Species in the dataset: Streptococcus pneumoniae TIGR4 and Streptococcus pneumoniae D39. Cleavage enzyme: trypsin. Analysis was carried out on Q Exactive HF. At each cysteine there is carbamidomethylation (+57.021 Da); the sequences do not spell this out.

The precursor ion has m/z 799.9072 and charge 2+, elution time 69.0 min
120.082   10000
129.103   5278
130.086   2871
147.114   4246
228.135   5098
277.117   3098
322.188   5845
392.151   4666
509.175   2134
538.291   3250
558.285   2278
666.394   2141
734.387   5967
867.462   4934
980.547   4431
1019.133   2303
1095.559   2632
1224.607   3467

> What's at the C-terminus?
K = lysine.

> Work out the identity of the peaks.
imm. F at 120.082; y1-H2O at 129.103; y1-NH3 at 130.086; y1 at 147.114; b3 at 228.135; int FED at 392.151; y4 at 538.291; y7 at 867.462; y8 at 980.547; y10 at 1224.607

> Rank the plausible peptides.
AGVFEDLSNKDYLK
Conf.: 99%
Alternatives: -